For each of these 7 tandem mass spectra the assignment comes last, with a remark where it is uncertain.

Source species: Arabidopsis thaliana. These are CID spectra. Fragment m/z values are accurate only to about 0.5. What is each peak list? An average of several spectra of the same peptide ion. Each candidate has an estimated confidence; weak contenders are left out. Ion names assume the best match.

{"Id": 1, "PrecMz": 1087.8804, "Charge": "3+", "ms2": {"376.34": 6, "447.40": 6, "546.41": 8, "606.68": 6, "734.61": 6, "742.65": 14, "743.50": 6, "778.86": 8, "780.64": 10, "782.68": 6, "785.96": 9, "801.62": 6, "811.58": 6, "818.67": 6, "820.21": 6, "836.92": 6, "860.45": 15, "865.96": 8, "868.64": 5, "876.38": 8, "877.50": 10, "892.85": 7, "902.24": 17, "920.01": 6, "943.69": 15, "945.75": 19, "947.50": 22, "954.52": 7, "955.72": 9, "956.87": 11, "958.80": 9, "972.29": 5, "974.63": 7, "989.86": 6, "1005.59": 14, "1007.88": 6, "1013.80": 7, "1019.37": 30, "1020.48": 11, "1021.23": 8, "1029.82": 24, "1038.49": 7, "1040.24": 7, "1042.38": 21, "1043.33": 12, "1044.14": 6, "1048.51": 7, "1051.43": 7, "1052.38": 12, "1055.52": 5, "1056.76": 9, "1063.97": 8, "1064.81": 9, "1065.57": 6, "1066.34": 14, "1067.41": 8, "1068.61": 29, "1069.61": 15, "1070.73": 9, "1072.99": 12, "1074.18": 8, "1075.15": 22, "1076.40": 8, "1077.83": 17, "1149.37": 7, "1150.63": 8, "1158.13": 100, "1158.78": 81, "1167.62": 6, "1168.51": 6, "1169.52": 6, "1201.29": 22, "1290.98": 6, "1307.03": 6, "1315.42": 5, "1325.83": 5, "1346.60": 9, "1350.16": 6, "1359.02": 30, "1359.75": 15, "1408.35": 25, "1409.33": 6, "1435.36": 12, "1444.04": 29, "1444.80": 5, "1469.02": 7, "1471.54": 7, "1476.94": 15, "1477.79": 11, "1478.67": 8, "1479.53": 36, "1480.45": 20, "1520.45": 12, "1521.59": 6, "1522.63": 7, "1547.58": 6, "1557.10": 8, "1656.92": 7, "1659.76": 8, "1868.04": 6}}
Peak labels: y14 (1346.60) | y16++ (780.64) | y17++ (836.92) | y22++ (1063.97) | y24++ (1158.13) | y28++ (1315.42) | y29++ (1359.02) | y30++ (1408.35) | y31++ (1444.04) | b1 (376.34) | b2 (447.40) | b8 (947.50) | b14 (1476.94) | b18++ (958.80) | b14 iso1 (1477.79)
Peptide: [iTRAQ8plex]-AAVSGAADGMGLGNILGRPGTGGMMPGMPGTR (0.90)
Calculated monoisotopic mass: 3260.6193 Da; Protein's organism: Arabidopsis thaliana; Residues whose order the peaks leave open: G5-D8, G9-M10, G11-N14, G17-R18, P19-R32

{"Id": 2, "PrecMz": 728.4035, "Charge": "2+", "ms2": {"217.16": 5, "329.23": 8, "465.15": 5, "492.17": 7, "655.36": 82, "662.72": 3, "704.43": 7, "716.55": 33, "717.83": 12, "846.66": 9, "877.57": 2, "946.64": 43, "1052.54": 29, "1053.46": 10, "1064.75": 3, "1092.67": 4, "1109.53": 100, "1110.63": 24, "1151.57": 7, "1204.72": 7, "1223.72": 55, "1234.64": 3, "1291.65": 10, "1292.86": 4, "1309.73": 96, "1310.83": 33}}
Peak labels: y9 (1052.54) | b4 (716.55) | b6 (946.64) | b7 (1109.53) | b9 (1309.73) | y2-NH3 (217.16) | y3-H2O (329.23) | y4-H2O (492.17) | b7-NH3 (1092.67) | b8-H2O (1204.72) | b9-H2O (1291.65) | y9 iso1 (1053.46) | b7 iso1 (1110.63) | b9 iso1 (1310.83)
Peptide: [iTRAQ8plex]-VQLAETYLSQ (0.99)
Calculated monoisotopic mass: 1454.7924 Da; Protein's organism: Arabidopsis thaliana; Residues whose order the peaks leave open: Q2-A4, E5-T6, L8-S9

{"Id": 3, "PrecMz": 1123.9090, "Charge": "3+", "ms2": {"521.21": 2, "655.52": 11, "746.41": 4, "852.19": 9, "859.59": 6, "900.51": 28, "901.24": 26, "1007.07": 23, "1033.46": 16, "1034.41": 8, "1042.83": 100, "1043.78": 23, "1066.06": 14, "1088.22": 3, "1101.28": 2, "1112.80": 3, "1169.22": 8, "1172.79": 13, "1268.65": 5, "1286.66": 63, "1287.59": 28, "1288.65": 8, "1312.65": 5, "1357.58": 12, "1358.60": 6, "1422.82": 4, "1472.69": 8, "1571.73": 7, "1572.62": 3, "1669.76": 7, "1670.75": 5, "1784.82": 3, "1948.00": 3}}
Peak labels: y7 (746.41) | y10 (1033.46) | y13 (1286.66) | y14 (1357.58) | y17 (1669.76) | y18 (1784.82) | y19 (1948.00) | b5 (859.59) | b8 (1172.79) | b9++ (655.52) | b10 (1422.82) | b13++ (900.51) | b15++ (1007.07) | b16++ (1042.83) | b19++ (1169.22) | b22++ (1312.65) | y13-H2O (1268.65) | y10 iso1 (1034.41) | y13 iso1 (1287.59) | y14 iso1 (1358.60) | y17 iso1 (1670.75)
Peptide: [iTRAQ8plex]-MNPLVSLLHLYDVVNAPGVTADVSHMDTG (0.90)
Calculated monoisotopic mass: 3368.7052 Da; Protein's organism: Arabidopsis thaliana; Residues whose order the peaks leave open: M1-V5, S6-L8, V14-N15, P17-V19, T20-D22, V23-G29

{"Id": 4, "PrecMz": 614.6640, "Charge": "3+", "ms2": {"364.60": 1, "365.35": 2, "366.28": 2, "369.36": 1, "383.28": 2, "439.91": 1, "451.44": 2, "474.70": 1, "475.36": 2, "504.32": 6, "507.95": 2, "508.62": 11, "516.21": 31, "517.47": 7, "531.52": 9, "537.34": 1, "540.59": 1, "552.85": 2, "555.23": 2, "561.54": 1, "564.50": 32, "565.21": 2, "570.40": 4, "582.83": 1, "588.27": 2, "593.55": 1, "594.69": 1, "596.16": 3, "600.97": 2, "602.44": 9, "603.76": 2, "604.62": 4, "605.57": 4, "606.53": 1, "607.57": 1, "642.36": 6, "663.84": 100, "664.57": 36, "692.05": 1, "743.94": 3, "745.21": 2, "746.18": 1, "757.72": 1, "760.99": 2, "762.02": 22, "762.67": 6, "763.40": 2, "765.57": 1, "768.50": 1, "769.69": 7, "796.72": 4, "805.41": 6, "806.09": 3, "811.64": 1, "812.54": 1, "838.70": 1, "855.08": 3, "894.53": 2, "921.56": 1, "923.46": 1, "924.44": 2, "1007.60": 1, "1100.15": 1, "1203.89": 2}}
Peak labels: y5 (516.21) | b4 (763.40) | b6++ (663.84) | b8++ (762.02) | b9++ (805.41) | b10++ (855.08) | y7-H2O++ (531.52)
Peptide: [iTRAQ8plex]-EAEEMK[iTRAQ8plex]PVSVD (0.99)
Calculated monoisotopic mass: 1840.9702 Da; Protein's organism: Arabidopsis thaliana; Residues whose order the peaks leave open: E1-E4, M5-K6, P7-V8

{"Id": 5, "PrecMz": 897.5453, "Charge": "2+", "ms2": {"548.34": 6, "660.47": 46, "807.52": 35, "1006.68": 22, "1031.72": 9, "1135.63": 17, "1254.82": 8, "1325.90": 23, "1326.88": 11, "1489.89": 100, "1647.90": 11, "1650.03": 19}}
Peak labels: y6 (1006.68) | b3 (660.47) | b8-H2O (1254.82) | b9-H2O (1325.90) | b9-H2O iso1 (1326.88)
Peptide: [iTRAQ8plex]-ELLQLEELAK[iTRAQ8plex] (0.60) or something unlisted (0.40)

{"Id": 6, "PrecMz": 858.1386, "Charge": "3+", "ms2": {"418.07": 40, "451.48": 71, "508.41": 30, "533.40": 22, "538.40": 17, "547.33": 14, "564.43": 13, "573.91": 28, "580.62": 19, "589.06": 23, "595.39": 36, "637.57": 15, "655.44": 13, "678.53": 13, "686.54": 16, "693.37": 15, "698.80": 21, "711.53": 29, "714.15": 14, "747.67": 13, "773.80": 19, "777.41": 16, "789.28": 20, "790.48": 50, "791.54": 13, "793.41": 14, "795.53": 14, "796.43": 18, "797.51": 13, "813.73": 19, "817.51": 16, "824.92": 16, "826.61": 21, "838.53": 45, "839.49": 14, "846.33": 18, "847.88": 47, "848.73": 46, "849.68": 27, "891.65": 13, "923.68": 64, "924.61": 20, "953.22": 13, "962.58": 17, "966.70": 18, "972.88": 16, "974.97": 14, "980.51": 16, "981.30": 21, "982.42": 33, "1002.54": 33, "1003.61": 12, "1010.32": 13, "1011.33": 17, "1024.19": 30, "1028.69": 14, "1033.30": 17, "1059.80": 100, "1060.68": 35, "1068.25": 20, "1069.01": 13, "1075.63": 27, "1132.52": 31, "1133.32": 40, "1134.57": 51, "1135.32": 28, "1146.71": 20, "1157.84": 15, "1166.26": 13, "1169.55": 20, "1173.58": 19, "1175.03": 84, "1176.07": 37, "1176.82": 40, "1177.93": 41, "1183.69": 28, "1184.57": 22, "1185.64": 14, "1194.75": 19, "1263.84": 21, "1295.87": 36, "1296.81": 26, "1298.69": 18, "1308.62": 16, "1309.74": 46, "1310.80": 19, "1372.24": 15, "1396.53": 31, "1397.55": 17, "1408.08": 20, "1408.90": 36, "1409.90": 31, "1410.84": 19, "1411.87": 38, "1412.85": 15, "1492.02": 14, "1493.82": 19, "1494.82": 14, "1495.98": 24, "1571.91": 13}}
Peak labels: y1 (451.48) | y2 (508.41) | y3 (595.39) | y5 (795.53) | y8 (966.70) | y10 (1176.82) | y10++ (589.06) | y11 (1263.84) | y12++ (714.15) | b3 (693.37) | b6 (962.58) | b7 (1075.63) | b8 (1146.71) | b9 (1309.74) | b11 (1493.82) | b11++ (747.67) | b18++ (1033.30) | b18-H2O++ (1024.19) | b9 iso1 (1310.80) | b11 iso1 (1494.82)
Peptide: [iTRAQ8plex]-NC[Carbamidomethyl]NVGLLAYSPLGGGSLSGK[iTRAQ8plex] (0.99)
Calculated monoisotopic mass: 2571.3940 Da; Residues whose order the peaks leave open: N1-N3, V4-L6, S16-L17

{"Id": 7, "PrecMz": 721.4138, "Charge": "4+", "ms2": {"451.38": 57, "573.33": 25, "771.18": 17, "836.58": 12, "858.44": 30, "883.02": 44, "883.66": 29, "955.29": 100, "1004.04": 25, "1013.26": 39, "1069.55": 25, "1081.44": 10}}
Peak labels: y1 (451.38) | y15++ (1004.04) | b14++ (836.58) | b3-H2O (573.33) | b6-H2O (858.44) | b13-H2O++ (771.18) | b17-H2O++ (1013.26) | b18-H2O++ (1069.55) | y17-H2O++ or y17-NH3++ (1081.44)
Peptide: [iTRAQ8plex]-AQSIATVEQAAALIEELLFEK[iTRAQ8plex] (0.60) or something unlisted (0.40)